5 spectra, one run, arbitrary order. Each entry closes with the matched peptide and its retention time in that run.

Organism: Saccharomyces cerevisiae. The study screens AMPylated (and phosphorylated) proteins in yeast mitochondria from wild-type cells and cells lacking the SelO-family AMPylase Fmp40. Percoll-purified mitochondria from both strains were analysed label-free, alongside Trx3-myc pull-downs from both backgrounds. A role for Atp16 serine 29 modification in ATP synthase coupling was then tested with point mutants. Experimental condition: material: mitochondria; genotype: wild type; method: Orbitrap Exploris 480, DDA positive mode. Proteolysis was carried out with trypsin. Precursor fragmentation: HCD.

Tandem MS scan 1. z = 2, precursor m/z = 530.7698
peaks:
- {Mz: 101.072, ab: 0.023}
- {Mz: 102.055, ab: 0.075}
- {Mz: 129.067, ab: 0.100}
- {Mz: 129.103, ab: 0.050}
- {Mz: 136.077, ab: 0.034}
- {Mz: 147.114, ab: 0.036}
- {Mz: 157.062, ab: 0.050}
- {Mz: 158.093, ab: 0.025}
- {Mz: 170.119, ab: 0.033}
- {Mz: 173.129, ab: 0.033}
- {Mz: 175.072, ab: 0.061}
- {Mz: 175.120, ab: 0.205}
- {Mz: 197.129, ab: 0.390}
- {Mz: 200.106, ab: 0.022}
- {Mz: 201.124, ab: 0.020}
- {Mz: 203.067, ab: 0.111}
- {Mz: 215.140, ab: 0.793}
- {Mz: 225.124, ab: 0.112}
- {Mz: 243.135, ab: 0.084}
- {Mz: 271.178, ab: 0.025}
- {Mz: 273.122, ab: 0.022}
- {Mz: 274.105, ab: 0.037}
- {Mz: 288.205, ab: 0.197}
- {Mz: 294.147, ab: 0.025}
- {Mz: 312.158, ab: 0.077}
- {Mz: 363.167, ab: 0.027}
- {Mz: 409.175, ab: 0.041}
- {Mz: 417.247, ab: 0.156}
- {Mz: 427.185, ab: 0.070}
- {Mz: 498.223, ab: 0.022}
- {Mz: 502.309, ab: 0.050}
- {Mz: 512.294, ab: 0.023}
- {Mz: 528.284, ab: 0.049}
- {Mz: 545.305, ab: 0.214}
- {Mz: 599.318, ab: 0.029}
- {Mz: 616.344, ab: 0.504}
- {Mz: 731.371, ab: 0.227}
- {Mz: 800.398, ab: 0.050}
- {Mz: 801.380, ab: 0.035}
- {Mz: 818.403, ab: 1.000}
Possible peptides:
#1 EISDAQEIR [almost certain]
Peak identities:
101.072 → immonium Q
102.055 → a1
158.093 → y1-NH3
173.129 → int IS-CO
175.072 → int SD-CO
175.120 → y1
200.106 → int AQ
201.124 → int IS
203.067 → int SD
215.140 → a2
225.124 → b2-H2O
243.135 → b2
271.178 → y2-NH3
274.105 → int SDA
288.205 → y2
312.158 → b3-H2O
417.247 → y3
427.185 → b4-H2O
498.223 → b5-H2O
528.284 → y4-NH3
545.305 → y4
599.318 → y5-NH3
616.344 → y5
731.371 → y6
800.398 → y7-H2O
801.380 → y7-NH3
818.403 → y7
tR = 15.2 min

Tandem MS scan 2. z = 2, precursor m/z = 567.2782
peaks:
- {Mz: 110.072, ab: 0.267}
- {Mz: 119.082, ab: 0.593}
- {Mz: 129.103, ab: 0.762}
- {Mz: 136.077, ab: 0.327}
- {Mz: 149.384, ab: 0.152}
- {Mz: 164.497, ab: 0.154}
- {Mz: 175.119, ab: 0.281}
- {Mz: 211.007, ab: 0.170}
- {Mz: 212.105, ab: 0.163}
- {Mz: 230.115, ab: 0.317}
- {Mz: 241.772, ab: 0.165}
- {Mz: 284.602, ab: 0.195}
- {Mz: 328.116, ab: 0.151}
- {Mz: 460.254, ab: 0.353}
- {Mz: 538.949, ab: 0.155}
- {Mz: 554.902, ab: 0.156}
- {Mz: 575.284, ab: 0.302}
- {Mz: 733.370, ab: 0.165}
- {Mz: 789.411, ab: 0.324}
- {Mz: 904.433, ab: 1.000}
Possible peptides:
#1 TQDTLDEGVR [almost certain]
Peak identities:
175.119 → y1
212.105 → b2-H2O
230.115 → b2
328.116 → b3-NH3
460.254 → y4
575.284 → y5
789.411 → y7
904.433 → y8
tR = 15.4 min

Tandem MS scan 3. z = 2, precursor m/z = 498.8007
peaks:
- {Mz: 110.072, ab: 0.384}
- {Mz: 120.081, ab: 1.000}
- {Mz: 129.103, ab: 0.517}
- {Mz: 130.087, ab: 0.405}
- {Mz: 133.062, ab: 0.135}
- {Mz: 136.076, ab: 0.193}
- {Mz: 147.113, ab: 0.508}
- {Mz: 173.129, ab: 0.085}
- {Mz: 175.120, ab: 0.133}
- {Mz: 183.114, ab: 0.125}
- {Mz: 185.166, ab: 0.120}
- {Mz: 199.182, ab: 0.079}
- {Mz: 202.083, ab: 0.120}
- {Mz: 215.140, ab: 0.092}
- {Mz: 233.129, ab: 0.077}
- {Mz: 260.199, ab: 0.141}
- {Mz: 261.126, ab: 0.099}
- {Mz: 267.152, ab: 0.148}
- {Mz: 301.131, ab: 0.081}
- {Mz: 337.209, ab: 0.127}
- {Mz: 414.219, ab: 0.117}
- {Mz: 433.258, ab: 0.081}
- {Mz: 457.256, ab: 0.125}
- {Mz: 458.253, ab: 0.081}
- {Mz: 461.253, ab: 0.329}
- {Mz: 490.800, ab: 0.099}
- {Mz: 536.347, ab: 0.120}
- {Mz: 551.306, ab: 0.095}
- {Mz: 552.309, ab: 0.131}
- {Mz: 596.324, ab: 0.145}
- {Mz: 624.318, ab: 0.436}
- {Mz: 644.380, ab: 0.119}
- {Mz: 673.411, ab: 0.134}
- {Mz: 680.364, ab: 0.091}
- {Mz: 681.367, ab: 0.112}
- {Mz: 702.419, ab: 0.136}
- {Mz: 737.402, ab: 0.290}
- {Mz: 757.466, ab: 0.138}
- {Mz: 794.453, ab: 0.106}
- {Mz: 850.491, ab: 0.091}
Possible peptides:
#1 [-17.0265]-QVIHYIIK [almost certain]
Peak identities:
110.072 → immonium H
129.103 → y1-H2O
130.087 → y1-NH3
136.076 → immonium Y
147.113 → y1
183.114 → a2
260.199 → y2
301.131 → int HY
337.209 → y5++
414.219 → int IHY
433.258 → a4
461.253 → b4
536.347 → y4
596.324 → a5
624.318 → b5
673.411 → y5
737.402 → b6
850.491 → b7
tR = 50.5 min

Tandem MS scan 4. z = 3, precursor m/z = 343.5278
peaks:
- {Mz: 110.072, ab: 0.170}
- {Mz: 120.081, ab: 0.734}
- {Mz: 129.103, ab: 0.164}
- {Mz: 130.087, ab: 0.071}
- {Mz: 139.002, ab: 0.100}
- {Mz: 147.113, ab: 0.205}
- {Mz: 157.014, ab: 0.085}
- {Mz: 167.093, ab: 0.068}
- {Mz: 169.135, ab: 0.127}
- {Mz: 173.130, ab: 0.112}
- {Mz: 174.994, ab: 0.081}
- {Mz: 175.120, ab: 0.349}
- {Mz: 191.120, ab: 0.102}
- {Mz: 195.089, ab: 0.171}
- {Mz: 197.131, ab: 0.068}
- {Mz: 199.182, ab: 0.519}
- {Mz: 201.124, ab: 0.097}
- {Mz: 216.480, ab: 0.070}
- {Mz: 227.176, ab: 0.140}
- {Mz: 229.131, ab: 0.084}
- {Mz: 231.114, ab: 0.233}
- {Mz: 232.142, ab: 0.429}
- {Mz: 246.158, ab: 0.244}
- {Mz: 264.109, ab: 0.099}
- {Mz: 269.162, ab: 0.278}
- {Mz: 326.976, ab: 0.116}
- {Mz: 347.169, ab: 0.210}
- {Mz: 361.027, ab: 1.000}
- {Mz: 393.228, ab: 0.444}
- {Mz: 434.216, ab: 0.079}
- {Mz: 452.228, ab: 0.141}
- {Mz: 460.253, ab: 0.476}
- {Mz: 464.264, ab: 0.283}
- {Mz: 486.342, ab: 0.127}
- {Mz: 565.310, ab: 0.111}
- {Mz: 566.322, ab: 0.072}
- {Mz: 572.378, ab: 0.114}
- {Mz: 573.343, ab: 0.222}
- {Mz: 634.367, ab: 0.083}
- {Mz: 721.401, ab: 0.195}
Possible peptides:
#1 IGHSGLAFAR [almost certain]
Peak identities:
110.072 → immonium H
120.081 → immonium F
175.120 → y1
229.131 → y2-NH3
246.158 → y2
393.228 → y3
434.216 → b5-H2O
452.228 → b5
464.264 → y4
565.310 → b6
634.367 → y6
721.401 → y7
tR = 21.8 min

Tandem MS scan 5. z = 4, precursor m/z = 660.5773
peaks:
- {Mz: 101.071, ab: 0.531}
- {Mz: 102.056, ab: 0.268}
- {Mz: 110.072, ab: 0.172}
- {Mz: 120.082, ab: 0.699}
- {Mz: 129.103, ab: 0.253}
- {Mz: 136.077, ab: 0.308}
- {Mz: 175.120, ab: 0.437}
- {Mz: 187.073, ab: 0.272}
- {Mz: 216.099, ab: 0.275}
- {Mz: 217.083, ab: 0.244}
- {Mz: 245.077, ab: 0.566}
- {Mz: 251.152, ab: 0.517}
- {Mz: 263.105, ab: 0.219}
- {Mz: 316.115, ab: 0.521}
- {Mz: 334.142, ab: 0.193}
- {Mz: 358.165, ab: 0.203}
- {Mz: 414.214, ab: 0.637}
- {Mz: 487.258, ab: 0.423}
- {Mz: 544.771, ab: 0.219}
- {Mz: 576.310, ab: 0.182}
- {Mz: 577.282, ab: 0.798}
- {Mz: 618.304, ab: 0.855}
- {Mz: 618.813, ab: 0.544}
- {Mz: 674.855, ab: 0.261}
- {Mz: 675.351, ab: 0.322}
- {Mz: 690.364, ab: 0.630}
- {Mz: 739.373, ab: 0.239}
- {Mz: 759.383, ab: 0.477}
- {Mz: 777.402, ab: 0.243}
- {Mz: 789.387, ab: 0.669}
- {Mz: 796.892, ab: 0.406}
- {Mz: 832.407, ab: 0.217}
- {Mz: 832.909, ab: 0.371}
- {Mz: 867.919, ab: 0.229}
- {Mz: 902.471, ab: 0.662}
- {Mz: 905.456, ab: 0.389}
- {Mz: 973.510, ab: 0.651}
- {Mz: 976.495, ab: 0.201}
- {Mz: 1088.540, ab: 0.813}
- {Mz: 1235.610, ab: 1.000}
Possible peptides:
#1 LHYYLSQAADEIFDALENENKR [almost certain]
Peak identities:
101.071 → immonium Q
102.056 → immonium E
110.072 → immonium H
120.082 → immonium F
136.077 → immonium Y
175.120 → y1
187.073 → int AD
216.099 → int SQ
217.083 → int DE-CO
245.077 → int DE
251.152 → b2
263.105 → int FD
316.115 → int ADE
334.142 → int FDA
358.165 → int DEI
414.214 → b3
487.258 → y8++
544.771 → y9++
577.282 → b4
618.304 → y10++
674.855 → y11++
675.351 → y11++ iso1
690.364 → b5
739.373 → y12++
759.383 → b6-H2O
777.402 → b6
789.387 → y6
796.892 → y13++
832.407 → y14++
832.909 → y14++ iso1
867.919 → y15++
902.471 → y7
905.456 → b7
973.510 → y8
976.495 → b8
1088.540 → y9
1235.610 → y10
tR = 85.3 min